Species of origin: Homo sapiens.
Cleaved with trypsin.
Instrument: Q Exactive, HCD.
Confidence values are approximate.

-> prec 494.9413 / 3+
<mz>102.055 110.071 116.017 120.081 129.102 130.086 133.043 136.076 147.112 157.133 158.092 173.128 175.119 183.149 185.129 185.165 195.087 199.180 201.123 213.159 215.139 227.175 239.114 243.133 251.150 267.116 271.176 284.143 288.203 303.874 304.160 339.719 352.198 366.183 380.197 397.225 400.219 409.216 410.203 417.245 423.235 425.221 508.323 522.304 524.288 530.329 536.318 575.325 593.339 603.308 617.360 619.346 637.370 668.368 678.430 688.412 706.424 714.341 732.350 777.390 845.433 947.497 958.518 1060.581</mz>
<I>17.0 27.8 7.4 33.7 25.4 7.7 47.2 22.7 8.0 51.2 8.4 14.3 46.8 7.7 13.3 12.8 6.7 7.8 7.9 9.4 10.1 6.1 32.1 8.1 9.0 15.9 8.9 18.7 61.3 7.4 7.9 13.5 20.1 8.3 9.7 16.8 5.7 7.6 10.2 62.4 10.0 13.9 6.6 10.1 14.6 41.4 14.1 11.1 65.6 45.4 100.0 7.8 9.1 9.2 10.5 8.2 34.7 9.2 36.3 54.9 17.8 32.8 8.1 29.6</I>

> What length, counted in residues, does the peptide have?
It contains 13 residues.

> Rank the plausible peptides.
  ALTHLGIC(+57.02)SLEIR: 0.99

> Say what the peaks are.
175.119	y1
288.203	y2
417.245	y3
530.329	y4
617.360	y5
777.390	y6
947.497	y8
1060.581	y9
185.129	b2
423.235	b4
536.318	b5
593.339	b6
706.424	b7
158.092	y1-NH3
271.176	y2-NH3
400.219	y3-NH3
380.197	y6-H2O^2
575.325	b6-H2O
688.412	b7-H2O
157.133	a2
508.323	a5
678.430	a7
173.128	int SL-CO
201.123	int SL
215.139	int LT
239.114	int TH
243.133	int LE
251.150	int HL
352.198	int LTH
409.216	int THLG
102.055	imm(E)
110.071	imm(H)
133.043	imm(C(cam))

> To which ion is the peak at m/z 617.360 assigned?
The peak at m/z 617.360 belongs to y5, i.e. the last 5 residues (SLEIR), charge 1+.

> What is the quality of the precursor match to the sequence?
The calculated m/z equals 494.9414; accordingly, the error equals -0.2 ppm.